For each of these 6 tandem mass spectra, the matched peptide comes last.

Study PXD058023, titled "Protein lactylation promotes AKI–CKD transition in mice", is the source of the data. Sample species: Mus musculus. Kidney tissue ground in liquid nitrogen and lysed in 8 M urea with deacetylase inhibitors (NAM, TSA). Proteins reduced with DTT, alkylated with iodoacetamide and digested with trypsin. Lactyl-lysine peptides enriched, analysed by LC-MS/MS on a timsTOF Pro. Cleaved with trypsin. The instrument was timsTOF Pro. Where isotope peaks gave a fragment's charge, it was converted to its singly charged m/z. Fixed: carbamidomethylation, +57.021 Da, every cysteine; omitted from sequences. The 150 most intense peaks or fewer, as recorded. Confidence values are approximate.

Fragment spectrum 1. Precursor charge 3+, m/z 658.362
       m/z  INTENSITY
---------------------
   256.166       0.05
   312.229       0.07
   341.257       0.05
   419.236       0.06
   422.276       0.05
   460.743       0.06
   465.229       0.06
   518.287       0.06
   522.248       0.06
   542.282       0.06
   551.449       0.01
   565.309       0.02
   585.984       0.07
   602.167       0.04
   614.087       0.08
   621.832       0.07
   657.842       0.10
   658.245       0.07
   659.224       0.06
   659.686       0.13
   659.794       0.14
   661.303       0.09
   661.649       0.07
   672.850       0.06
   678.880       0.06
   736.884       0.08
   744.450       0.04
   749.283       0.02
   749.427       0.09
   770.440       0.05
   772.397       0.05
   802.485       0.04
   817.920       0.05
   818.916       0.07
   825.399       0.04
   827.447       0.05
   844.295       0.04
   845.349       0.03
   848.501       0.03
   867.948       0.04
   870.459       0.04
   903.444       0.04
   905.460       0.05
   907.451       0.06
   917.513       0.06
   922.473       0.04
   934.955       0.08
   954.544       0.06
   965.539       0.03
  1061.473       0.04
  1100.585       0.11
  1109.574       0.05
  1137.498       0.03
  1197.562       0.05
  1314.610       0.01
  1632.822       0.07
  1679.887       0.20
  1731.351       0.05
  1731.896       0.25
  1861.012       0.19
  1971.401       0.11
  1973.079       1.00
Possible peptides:
  LKVYQGLYCVAIRDFK	0.99
Labelled peaks: 341.257 b3, 565.309 y4, 749.427 y6, 802.485 b7, 848.501 y7, 905.460 b15-NH3^2, 965.539 b8, 1632.822 y13, 1679.887 b14, 1731.896 y14, 1973.079 parent

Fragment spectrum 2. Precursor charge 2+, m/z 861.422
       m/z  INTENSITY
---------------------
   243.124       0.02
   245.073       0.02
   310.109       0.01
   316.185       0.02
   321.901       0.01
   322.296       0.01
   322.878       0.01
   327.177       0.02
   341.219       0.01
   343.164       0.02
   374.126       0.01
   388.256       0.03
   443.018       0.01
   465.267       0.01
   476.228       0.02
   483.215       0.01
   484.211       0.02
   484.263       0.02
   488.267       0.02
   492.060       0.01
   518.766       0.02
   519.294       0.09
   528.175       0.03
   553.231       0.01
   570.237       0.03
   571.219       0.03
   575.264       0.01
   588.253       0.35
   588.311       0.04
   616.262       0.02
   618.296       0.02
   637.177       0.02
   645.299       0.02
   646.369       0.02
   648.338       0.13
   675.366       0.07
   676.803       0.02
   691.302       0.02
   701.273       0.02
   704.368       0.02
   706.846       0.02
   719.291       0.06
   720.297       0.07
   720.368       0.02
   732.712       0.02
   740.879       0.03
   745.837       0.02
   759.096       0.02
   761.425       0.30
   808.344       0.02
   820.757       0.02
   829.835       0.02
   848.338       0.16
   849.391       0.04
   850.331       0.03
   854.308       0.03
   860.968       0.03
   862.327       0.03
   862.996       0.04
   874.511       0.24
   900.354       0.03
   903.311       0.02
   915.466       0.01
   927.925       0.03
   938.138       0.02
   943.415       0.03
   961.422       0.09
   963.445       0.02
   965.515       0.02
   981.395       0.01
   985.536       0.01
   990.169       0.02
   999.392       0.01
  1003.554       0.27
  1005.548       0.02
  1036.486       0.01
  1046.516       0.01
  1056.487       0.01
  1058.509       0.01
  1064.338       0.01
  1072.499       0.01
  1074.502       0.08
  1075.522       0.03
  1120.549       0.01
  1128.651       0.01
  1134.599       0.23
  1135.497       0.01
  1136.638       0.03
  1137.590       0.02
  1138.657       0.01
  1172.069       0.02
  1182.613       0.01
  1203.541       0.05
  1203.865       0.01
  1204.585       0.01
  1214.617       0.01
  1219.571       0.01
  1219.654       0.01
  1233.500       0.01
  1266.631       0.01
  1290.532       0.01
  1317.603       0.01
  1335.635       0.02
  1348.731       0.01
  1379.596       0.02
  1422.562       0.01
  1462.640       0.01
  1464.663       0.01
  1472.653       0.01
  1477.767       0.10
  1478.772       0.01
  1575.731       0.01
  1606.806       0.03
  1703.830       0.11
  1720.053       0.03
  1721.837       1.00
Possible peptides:
  DEELRRM[+15.9949]QEMLQK	0.90
Labelled peaks: 245.073 b2, 388.256 y3, 519.294 y4, 648.338 y5, 1056.487 b8-H2O, 1074.502 b8, 1203.541 b9, 1348.731 y10, 1477.767 y11, 1478.772 y11 isotope, 1575.731 b12, 1606.806 y12, 1721.837 parent

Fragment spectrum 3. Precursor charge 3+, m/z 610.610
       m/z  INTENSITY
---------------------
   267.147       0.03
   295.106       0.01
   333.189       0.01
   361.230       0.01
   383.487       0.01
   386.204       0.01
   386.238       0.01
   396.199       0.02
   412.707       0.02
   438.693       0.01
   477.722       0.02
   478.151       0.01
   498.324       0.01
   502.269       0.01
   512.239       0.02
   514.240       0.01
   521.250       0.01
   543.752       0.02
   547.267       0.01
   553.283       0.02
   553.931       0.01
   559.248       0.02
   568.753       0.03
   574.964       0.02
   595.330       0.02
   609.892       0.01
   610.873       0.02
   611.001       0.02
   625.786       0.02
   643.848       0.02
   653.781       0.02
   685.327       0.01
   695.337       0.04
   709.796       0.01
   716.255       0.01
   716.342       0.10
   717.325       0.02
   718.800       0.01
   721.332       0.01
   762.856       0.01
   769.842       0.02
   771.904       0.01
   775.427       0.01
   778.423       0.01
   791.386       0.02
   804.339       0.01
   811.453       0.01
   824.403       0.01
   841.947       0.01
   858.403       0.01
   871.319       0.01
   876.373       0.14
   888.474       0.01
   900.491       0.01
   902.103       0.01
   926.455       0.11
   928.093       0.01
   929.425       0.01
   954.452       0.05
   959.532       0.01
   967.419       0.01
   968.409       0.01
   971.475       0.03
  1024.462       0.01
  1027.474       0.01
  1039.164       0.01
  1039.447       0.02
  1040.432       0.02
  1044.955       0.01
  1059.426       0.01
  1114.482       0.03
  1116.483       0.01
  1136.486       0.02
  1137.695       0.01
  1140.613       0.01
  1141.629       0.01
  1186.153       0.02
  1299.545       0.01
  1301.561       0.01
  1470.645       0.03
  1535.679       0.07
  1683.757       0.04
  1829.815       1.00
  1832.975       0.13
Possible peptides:
  FFVHYPYCYGYWK	0.99
Labelled peaks: 267.147 a2, 333.189 y2, 396.199 b6^2, 438.693 y6^2, 477.722 b7^2, 547.267 FVHY internal, 553.283 y4, 568.753 y8^2, 716.342 y5, 718.800 y10^2, 791.386 b6, 876.373 y6, 926.455 a7, 954.452 b7, 1039.447 y7, 1114.482 b8, 1136.486 y8, 1299.545 y9, 1535.679 y11, 1829.815 parent

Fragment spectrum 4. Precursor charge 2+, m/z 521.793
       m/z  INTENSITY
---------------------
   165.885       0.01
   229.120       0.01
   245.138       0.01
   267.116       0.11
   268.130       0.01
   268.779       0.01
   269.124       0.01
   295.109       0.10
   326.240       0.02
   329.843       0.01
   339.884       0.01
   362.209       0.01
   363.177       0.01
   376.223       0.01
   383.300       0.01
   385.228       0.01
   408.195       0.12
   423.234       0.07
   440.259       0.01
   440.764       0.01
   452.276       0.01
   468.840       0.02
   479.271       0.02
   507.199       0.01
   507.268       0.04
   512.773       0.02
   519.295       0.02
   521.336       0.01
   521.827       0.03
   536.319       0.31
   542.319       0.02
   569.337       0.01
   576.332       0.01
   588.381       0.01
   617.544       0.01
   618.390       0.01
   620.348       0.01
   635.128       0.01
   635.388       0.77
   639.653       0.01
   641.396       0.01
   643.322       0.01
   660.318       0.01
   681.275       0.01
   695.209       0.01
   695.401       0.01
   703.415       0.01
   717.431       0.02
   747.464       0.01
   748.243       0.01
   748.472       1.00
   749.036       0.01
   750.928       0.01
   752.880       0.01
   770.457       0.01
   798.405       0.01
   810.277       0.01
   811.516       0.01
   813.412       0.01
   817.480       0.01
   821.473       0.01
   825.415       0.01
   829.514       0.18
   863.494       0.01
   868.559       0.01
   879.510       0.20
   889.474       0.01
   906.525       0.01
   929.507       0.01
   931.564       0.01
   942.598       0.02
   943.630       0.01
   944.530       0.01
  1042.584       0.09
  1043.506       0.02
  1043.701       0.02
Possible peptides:
  YMIVLFTR	0.99
Labelled peaks: 267.116 a2, 295.109 b2, 362.209 LFT internal, 408.195 b3, 423.234 y3, 440.259 y7^2, 479.271 a4, 507.268 b4, 519.295 y4-NH3, 536.319 y4, 620.348 b5, 635.388 y5, 748.472 y6, 879.510 y7

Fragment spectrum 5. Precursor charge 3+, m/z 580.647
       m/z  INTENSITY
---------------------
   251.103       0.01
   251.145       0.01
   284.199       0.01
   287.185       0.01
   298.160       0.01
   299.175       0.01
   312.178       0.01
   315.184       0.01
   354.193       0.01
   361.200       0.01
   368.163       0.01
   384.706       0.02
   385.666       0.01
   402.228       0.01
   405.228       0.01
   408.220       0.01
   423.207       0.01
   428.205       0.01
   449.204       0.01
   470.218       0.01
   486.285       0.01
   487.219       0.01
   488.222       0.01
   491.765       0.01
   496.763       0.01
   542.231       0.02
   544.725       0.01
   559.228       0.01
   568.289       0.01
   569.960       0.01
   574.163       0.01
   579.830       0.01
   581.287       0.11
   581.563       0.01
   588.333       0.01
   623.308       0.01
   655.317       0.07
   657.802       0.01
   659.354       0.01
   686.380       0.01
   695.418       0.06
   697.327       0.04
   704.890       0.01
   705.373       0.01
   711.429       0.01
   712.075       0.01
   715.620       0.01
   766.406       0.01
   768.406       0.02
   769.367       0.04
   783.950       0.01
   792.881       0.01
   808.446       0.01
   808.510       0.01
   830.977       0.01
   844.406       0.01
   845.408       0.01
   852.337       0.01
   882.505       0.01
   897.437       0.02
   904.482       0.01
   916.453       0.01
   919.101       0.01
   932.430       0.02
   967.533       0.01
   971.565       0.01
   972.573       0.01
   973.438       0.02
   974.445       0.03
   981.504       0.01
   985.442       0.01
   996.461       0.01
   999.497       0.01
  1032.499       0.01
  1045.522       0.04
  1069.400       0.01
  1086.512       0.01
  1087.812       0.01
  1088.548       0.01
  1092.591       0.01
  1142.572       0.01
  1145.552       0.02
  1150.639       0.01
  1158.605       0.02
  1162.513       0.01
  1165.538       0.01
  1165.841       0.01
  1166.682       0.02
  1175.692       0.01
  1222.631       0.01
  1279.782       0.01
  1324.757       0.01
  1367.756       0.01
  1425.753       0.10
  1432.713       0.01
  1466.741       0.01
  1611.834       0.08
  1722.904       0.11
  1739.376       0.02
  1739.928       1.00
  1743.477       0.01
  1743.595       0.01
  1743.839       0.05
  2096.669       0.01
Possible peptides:
  KWSYGFYLIHLQGK	0.90
Labelled peaks: 287.185 a2, 298.160 b2-NH3, 315.184 b2, 368.163 YGF internal, 486.285 y8^2, 588.333 y10^2, 695.418 y6, 769.367 b6, 808.510 y7, 932.430 b7, 971.565 y8, 972.573 y8 isotope, 1045.522 b8, 1158.605 b9, 1425.753 y12, 1611.834 y13, 1739.928 parent

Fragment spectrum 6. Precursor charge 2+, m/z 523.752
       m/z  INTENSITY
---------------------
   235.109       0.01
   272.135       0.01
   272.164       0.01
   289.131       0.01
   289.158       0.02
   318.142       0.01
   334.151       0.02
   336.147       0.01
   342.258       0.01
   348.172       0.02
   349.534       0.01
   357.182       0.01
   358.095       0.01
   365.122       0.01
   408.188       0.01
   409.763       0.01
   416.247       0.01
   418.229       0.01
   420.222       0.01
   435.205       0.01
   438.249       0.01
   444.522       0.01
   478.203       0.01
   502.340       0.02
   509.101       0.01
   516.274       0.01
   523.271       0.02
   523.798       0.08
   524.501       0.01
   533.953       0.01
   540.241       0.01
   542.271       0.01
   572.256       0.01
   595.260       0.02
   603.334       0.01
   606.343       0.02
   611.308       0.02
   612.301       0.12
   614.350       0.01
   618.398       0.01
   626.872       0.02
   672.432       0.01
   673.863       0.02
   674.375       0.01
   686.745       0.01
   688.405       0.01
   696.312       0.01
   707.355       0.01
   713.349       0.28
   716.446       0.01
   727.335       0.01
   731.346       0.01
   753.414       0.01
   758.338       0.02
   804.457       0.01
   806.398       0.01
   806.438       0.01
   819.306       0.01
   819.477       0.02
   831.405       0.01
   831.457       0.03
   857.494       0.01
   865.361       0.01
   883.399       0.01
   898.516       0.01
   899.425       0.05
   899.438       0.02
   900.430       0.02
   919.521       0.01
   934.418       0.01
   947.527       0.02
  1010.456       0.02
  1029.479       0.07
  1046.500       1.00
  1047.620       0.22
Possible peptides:
  FWTHWNR	0.98
Labelled peaks: 272.135 y2-NH3, 289.158 y2, 334.151 b2, 348.172 y5-H2O^2, 357.182 y5^2, 435.205 b3, 572.256 b4, 595.260 y4-NH3, 612.301 y4, 696.312 y5-NH3, 713.349 y5, 758.338 b5, 899.425 y6, 900.430 y6 isotope